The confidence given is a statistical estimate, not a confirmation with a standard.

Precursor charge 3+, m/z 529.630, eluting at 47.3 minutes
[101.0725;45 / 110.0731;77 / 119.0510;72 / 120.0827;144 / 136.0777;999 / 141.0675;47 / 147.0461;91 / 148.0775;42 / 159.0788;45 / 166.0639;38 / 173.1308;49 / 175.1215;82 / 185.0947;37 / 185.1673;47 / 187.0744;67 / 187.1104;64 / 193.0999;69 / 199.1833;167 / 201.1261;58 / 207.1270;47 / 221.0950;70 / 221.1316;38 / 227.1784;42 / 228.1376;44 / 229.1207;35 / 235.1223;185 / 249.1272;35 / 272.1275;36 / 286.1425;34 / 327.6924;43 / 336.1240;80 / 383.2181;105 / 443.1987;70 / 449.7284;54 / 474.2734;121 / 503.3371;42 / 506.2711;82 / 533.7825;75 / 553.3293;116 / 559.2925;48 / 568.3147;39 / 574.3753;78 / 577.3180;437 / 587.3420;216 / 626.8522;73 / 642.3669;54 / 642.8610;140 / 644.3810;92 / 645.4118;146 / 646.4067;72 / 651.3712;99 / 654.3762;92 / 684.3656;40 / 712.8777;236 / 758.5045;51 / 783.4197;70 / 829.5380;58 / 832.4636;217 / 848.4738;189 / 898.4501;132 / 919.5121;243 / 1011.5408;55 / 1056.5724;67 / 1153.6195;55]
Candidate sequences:
- ADVQGSAEALAASLRK (0.90)
Elemental formula: C66H115N21O24; Intensity explained: 16%; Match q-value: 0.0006
Matched peaks: imm(Q) (101.0725), a2 (159.0788), b2 (187.0744), b3 (286.1425), y4 (503.3371), y5 (574.3753), y12++ (587.3420), y13-H2O++ (642.3669), y13-NH3++ (642.8610), y6 (645.4118), y13++ (651.3712), y7 (758.5045), y8 (829.5380)
Looks chimeric with: YGDVPHAGFGLGLER (3+), giving y1 (175.1215), b2 (221.0950), b3 (336.1240), y4 (474.2734), y6 (644.3810), y8 (848.4738), y9 (919.5121), y10 (1056.5724)

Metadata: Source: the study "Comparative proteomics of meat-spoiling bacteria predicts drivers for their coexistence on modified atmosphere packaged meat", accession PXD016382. The sample: material: bacterial cells; medium: meat simulation medium; time: exponential growth phase. The digestion used trypsin. Data were collected with HCD fragmentation on Q Exactive HF-X.